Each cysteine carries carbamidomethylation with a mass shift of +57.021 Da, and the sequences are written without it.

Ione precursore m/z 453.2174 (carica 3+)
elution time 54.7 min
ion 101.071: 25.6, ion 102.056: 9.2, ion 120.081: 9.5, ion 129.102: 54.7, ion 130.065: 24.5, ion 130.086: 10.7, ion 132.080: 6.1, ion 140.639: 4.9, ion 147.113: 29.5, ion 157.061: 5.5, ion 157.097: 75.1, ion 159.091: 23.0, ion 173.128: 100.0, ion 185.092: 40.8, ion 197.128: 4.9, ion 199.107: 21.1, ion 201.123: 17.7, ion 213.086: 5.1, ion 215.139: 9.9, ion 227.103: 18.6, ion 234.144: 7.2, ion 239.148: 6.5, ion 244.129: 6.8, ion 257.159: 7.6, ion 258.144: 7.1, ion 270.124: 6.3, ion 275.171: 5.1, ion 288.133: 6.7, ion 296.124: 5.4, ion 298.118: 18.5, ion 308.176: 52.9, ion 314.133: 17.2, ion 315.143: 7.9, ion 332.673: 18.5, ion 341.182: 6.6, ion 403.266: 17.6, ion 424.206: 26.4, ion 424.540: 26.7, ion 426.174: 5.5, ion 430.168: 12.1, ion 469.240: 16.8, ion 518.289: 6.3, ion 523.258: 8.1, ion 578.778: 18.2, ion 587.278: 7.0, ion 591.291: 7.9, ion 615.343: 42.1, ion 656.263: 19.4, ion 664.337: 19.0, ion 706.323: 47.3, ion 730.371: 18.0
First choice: SPEWQDPDKQK
Estimated confidence: very strong
Formula: C59H88N16O21; Mass error: -0.5 ppm; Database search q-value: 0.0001; Stretches of unproven order: W4-Q5
Peak identities: 101.07 -> imm Q, 102.06 -> imm E, 129.10 -> y1-H2O, 130.09 -> y1-NH3, 147.11 -> y1, 157.10 -> a2, 159.09 -> imm W, 185.09 -> b2, 257.16 -> y2-H2O, 258.14 -> y2-NH3, 275.17 -> y2, 296.12 -> b3-H2O, 308.18 -> y5++, 314.13 -> b3, 341.18 -> int PDK, 403.27 -> y3, 424.21 -> y10+++, 424.54 -> y10+++ 13C, 430.17 -> int WQD, 469.24 -> int PDKQ, 518.29 -> y4, 587.28 -> y9++, 615.34 -> y5, 656.26 -> int PEWQD, 730.37 -> y6

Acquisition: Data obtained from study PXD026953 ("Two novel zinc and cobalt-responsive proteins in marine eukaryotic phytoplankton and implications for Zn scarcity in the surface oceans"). The sample: organism: Thalassiosira pseudonana; strain: CCMP1335; material: whole cells; treatment: zinc added (no cobalt); time: log phase; medium: EDTA-buffered trace metal seawater medium. The digestion used trypsin. Instrument used: Q Exactive.